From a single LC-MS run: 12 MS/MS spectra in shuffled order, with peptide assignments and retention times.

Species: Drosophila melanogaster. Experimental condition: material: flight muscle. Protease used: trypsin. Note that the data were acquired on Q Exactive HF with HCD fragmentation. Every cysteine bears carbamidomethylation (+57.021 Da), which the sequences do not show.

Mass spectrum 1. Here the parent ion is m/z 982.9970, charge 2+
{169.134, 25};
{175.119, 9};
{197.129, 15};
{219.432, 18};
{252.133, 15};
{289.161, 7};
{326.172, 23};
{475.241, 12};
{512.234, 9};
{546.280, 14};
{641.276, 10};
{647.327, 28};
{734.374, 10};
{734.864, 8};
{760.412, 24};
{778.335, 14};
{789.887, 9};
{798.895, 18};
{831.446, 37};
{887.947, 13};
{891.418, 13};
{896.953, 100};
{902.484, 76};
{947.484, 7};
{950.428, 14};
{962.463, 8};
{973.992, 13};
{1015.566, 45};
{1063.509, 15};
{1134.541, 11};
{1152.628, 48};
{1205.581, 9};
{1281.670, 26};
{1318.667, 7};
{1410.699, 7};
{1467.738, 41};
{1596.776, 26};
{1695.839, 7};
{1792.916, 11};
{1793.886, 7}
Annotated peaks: 175.119 -> y(1), 289.161 -> y(2), 475.241 -> y(3), 546.280 -> y(4), 647.327 -> y(5), 760.412 -> y(6), 831.446 -> y(7), 902.484 -> y(8), 1015.566 -> y(9), 1152.628 -> y(10), 1281.670 -> y(11), 1410.699 -> y(12), 1467.738 -> y(13), 734.374 -> y(13)²⁺, 1596.776 -> y(14), 798.895 -> y(14)²⁺, 1695.839 -> y(15), 1792.916 -> y(16), 896.953 -> y(16)²⁺, 947.484 -> y(17)²⁺, 950.428 -> b(9), 1063.509 -> b(10), 1134.541 -> b(11), 1205.581 -> b(12), 1318.667 -> b(13), 789.887 -> y(14)-H2O²⁺, 887.947 -> y(16)-H2O²⁺, 252.133 -> b(3)-H2O, 973.992 -> p-H2O²⁺, 169.134 -> internal-PV-CO, 197.129 -> internal-PV, 326.172 -> internal-PVE, 512.234 -> internal-PVEGE, 641.276 -> internal-PVEGEE
Best match: ATPVEGEEHLAALTAWNR (confidence 99%)
Recorded at 57.1 min

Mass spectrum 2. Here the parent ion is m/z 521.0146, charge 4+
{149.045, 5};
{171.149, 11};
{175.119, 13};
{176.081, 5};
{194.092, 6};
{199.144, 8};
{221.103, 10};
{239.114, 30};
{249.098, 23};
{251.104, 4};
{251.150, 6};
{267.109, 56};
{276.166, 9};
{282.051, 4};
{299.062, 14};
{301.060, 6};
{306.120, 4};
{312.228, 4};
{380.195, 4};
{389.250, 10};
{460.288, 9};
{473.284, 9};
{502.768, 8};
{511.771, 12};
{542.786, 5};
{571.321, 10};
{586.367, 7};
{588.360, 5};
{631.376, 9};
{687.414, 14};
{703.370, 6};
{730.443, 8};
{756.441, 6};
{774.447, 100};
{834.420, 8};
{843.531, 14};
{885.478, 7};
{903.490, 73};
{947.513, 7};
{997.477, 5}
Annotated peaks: 175.119 -> y(1), 276.166 -> y(2), 389.250 -> y(3), 460.288 -> y(4), 703.370 -> y(6), 834.420 -> y(7), 997.477 -> y(8), 251.150 -> b(2), 380.195 -> b(3), 947.513 -> b(8), 542.786 -> b(9)²⁺, 571.321 -> y(5)-NH3
Best match: LHEHAFLVHYMDQAITR (confidence 99%)
Probably co-isolated: VVLVVNIASK (2+), giving 199.144 -> b(2), 312.228 -> b(3), 631.376 -> y(6), 730.443 -> y(7), 843.531 -> y(8)
Recorded at 51.7 min

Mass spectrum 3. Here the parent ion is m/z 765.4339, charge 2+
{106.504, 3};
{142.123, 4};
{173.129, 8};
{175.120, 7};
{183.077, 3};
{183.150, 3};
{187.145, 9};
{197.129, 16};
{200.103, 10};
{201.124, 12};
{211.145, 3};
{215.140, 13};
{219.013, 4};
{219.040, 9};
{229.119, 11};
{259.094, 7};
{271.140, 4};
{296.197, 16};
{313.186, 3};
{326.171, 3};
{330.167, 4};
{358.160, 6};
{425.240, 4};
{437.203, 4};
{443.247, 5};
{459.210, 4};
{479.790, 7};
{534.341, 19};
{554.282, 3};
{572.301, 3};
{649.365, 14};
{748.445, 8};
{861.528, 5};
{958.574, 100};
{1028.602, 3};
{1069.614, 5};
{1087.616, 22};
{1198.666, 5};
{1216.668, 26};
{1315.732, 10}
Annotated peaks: 175.120 -> y(1), 534.341 -> y(4), 649.365 -> y(5), 748.445 -> y(6), 861.528 -> y(7), 958.574 -> y(8), 479.790 -> y(8)²⁺, 1087.616 -> y(9), 1216.668 -> y(10), 1315.732 -> y(11), 215.140 -> b(2), 443.247 -> b(4), 572.301 -> b(5), 1069.614 -> y(9)-H2O, 1198.666 -> y(10)-H2O, 197.129 -> b(2)-H2O, 296.197 -> b(3)-H2O, 425.240 -> b(4)-H2O, 554.282 -> b(5)-H2O, 187.145 -> a(2), 173.129 -> internal-TV-CO, 183.150 -> internal-PL-CO, 201.124 -> internal-TV, 211.145 -> internal-PL, 229.119 -> internal-VE, 259.094 -> internal-EE, 330.167 -> internal-TVE, 358.160 -> internal-VEE, 459.210 -> internal-TVEE
Best match: LTVEEPLVDFVIR (confidence 99%)
Recorded at 72.9 min

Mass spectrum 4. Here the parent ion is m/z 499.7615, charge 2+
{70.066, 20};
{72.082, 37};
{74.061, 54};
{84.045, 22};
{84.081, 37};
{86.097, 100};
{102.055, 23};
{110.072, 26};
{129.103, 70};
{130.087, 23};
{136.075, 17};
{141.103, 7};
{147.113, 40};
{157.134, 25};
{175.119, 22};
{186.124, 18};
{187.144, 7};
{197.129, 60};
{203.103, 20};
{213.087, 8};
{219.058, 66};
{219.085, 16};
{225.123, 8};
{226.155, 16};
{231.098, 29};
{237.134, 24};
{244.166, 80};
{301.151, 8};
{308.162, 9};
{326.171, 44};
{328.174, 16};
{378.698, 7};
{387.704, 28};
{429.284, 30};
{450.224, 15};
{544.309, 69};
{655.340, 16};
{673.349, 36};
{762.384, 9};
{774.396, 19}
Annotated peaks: 147.113 -> y(1), 244.166 -> y(2), 429.284 -> y(4), 544.309 -> y(5), 673.349 -> y(6), 774.396 -> y(7), 387.704 -> y(7)²⁺, 225.123 -> b(2), 326.171 -> b(3), 129.103 -> y(1)-H2O, 130.087 -> y(1)-NH3, 226.155 -> y(2)-H2O, 655.340 -> y(6)-H2O, 328.174 -> y(6)-H2O²⁺, 378.698 -> y(7)-H2O²⁺, 308.162 -> b(3)-H2O, 84.045 -> a(1), 197.129 -> a(2), 186.124 -> internal-GK, 203.103 -> internal-TE-CO, 213.087 -> internal-TE-H2O, 231.098 -> internal-TE, 301.151 -> internal-DGK, 70.066 -> immonium P, 74.061 -> immonium T, 84.081 -> immonium K-NH3, 86.097 -> immonium L/I, 102.055 -> immonium E
Best match: [Gln->pyro-Glu]-QITEDGKPK (confidence 99%)
Recorded at 26.9 min

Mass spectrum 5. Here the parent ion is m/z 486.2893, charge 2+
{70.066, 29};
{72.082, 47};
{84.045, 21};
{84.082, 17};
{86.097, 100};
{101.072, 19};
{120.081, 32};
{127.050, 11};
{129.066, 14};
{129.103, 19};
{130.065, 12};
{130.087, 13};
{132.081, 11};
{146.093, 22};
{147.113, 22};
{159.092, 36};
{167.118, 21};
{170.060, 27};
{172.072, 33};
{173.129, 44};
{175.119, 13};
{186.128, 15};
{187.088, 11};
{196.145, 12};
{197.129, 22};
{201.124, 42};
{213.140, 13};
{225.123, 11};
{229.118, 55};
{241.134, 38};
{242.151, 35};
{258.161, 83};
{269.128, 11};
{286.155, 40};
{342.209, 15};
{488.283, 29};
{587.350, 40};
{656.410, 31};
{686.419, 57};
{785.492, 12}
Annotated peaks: 147.113 -> y(1), 488.283 -> y(5), 587.350 -> y(6), 686.419 -> y(7), 785.492 -> y(8), 286.155 -> b(2), 129.103 -> y(1)-H2O, 130.087 -> y(1)-NH3, 258.161 -> a(2), 172.072 -> internal-GN, 72.082 -> immonium V, 84.082 -> immonium K-NH3, 86.097 -> immonium L/I, 159.092 -> immonium W
Best match: WVVVGGNIK (confidence 99%)
Recorded at 48.2 min

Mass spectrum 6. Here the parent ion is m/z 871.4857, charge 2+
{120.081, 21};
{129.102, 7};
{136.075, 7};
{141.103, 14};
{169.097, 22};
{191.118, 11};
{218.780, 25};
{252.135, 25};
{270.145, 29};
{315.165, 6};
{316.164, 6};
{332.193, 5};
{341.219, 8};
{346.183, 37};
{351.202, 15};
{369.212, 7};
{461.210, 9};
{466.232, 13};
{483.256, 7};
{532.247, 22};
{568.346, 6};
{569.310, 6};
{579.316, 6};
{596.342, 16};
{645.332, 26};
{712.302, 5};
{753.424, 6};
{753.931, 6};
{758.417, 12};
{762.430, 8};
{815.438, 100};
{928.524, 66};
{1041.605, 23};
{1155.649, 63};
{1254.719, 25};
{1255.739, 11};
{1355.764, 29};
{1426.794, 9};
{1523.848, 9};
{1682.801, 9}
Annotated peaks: 346.183 -> y(3), 461.210 -> y(4), 532.247 -> y(5), 645.332 -> y(6), 758.417 -> y(7), 815.438 -> y(8), 928.524 -> y(9), 1041.605 -> y(10), 1155.649 -> y(11), 1254.719 -> y(12), 1355.764 -> y(13), 1426.794 -> y(14), 1523.848 -> y(15), 762.430 -> y(15)²⁺, 316.164 -> b(3), 753.424 -> y(15)-H2O²⁺, 569.310 -> b(6)-H2O, 191.118 -> a(2), 141.103 -> internal-AP-CO, 169.097 -> internal-AP, 252.135 -> internal-PAT-H2O, 270.145 -> internal-PAT, 315.165 -> internal-TVN, 341.219 -> internal-NLL, 369.212 -> internal-PATV, 483.256 -> internal-PATVN, 596.342 -> internal-PATVNL, 120.081 -> immonium F, 753.931 -> y(15)-H2O²⁺ 13C
Best match: FAPATVNLLGLLADNGR (confidence 99%)
Recorded at 77.2 min

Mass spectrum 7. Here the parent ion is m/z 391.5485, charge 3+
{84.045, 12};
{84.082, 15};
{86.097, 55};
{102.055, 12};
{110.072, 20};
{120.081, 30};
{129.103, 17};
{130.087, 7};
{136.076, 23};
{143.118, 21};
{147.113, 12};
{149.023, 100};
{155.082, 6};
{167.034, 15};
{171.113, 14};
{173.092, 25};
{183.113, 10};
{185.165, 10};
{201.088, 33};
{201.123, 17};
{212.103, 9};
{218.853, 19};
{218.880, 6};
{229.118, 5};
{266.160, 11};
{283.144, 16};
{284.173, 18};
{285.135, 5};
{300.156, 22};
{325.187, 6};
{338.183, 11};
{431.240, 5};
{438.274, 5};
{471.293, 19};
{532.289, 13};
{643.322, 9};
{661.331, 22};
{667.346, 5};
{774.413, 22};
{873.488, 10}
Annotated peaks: 147.113 -> y(1), 284.173 -> y(2), 431.240 -> y(3), 532.289 -> y(4), 661.331 -> y(5), 774.413 -> y(6), 873.488 -> y(7), 171.113 -> b(2), 300.156 -> b(3), 129.103 -> y(1)-H2O, 130.087 -> y(1)-NH3, 266.160 -> y(2)-H2O, 643.322 -> y(5)-H2O, 143.118 -> a(2), 173.092 -> internal-AE-CO, 201.088 -> internal-AE, 201.123 -> internal-EV-CO, 229.118 -> internal-EV, 285.135 -> internal-FH, 84.045 -> immonium E-H2O, 84.082 -> immonium K-NH3, 86.097 -> immonium L/I, 102.055 -> immonium E, 110.072 -> immonium H, 120.081 -> immonium F
Best match: VAEVIETFHK (confidence 99%)
Recorded at 41.3 min

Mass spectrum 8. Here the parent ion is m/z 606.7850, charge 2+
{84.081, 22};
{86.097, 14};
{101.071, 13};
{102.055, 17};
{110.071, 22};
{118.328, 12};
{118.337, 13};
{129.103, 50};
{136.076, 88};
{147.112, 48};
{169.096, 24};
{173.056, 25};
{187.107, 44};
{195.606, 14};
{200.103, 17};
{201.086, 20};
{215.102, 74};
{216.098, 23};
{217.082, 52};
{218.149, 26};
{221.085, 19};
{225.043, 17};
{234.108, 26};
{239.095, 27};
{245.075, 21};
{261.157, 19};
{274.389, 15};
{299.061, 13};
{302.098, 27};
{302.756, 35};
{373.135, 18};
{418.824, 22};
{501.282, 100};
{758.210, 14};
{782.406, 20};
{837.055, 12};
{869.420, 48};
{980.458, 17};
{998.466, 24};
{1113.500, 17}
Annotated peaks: 147.112 -> y(1), 218.149 -> y(2), 501.282 -> y(4), 869.420 -> y(8), 998.466 -> y(9), 1113.500 -> y(10), 215.102 -> b(2), 129.103 -> y(1)-H2O, 980.458 -> y(9)-H2O, 187.107 -> a(2), 84.081 -> immonium K-NH3, 102.055 -> immonium E, 110.071 -> immonium H
Best match: VDESGSHPWAK (confidence 99%)
Recorded at 30.5 min

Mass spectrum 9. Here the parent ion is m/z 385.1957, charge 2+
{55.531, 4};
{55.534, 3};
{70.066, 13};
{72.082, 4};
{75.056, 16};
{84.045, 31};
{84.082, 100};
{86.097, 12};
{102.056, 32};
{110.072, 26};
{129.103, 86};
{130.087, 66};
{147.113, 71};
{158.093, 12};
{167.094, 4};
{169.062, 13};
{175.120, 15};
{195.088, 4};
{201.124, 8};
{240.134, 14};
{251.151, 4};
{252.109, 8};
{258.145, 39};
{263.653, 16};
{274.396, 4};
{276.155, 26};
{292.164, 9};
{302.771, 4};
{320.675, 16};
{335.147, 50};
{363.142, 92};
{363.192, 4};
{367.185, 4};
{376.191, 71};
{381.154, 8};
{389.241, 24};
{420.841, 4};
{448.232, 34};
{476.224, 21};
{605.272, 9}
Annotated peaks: 147.113 -> y(1), 276.155 -> y(2), 389.241 -> y(3), 263.653 -> y(4)²⁺, 292.164 -> y(5)²⁺, 320.675 -> y(6)²⁺, 381.154 -> b(4), 129.103 -> y(1)-H2O, 130.087 -> y(1)-NH3, 258.145 -> y(2)-H2O, 169.062 -> b(2)-H2O, 363.142 -> b(4)-H2O, 476.224 -> b(5)-H2O, 605.272 -> b(6)-H2O, 102.056 -> a(1), 376.191 -> p-H2O²⁺, 167.094 -> internal-GH-CO, 195.088 -> internal-GH, 251.151 -> internal-HI, 252.109 -> internal-GGH, 84.045 -> immonium E-H2O, 84.082 -> immonium K-NH3, 86.097 -> immonium L/I, 110.072 -> immonium H
Best match: EGGHIEK (confidence 99%)
Recorded at 14.7 min

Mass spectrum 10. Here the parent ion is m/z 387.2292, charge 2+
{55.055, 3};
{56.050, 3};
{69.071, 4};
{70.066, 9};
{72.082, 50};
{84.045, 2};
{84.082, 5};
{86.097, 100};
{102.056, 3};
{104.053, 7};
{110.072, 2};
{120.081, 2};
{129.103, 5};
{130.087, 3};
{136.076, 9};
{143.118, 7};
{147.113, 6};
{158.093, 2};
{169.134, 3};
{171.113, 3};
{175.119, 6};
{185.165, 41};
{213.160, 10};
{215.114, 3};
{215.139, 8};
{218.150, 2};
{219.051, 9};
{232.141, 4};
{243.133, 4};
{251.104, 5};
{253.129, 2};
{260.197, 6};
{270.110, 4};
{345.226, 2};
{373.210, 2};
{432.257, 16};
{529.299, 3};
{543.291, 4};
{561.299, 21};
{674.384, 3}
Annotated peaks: 175.119 -> y(1), 232.141 -> y(2), 345.226 -> y(3), 432.257 -> y(4), 561.299 -> y(5), 674.384 -> y(6), 213.160 -> b(2), 158.093 -> y(1)-NH3, 215.114 -> y(2)-NH3, 543.291 -> y(5)-H2O, 185.165 -> a(2), 143.118 -> internal-IG-CO, 171.113 -> internal-IG, 215.139 -> internal-LE-CO, 243.133 -> internal-LE, 72.082 -> immonium V, 84.045 -> immonium E-H2O, 86.097 -> immonium L/I, 102.056 -> immonium E
Best match: VLESIGR (confidence 99%)
Recorded at 34.3 min

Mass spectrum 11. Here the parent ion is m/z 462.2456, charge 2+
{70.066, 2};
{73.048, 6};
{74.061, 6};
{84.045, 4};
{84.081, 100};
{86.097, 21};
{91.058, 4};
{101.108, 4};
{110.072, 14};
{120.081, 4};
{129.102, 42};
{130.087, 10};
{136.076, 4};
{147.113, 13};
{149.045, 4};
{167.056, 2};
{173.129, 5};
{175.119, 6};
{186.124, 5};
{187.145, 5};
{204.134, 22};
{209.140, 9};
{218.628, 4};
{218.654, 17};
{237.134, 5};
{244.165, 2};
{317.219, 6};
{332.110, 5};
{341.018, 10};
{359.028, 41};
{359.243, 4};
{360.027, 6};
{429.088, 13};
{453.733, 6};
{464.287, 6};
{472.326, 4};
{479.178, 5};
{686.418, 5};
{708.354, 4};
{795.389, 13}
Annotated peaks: 147.113 -> y(1), 204.134 -> y(2), 317.219 -> y(3), 464.287 -> y(4), 708.354 -> y(6), 795.389 -> y(7), 129.102 -> y(1)-H2O, 130.087 -> y(1)-NH3, 186.124 -> y(2)-H2O, 101.108 -> a(1), 453.733 -> p-NH3²⁺, 332.110 -> internal-SED, 479.178 -> internal-SEDF, 84.045 -> immonium E-H2O, 84.081 -> immonium K-NH3, 86.097 -> immonium L/I, 120.081 -> immonium F
Best match: KSEDFLGK (confidence 99%)
Recorded at 27.3 min

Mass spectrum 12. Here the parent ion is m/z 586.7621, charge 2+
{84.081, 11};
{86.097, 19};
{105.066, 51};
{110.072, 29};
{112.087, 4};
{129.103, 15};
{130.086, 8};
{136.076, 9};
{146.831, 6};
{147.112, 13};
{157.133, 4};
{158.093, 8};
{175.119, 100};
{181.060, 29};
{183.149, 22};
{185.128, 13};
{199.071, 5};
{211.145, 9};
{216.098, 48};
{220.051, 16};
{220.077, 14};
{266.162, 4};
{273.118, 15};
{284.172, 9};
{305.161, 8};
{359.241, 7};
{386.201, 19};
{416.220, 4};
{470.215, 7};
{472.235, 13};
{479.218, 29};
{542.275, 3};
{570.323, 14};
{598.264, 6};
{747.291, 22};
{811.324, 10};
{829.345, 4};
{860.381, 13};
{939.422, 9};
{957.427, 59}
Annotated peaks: 147.112 -> y(1), 284.172 -> y(2), 472.235 -> y(4), 747.291 -> y(6), 860.381 -> y(7), 957.427 -> y(8), 479.218 -> y(8)²⁺, 216.098 -> b(2), 129.103 -> y(1)-H2O, 130.086 -> y(1)-NH3, 266.162 -> y(2)-H2O, 939.422 -> y(8)-H2O, 470.215 -> y(8)-H2O²⁺, 199.071 -> b(2)-NH3, 183.149 -> internal-PL-CO, 211.145 -> internal-PL, 84.081 -> immonium K-NH3, 86.097 -> immonium L/I, 110.072 -> immonium H
Best match: SQPLCDGMHK (confidence 99%)
Recorded at 24.5 min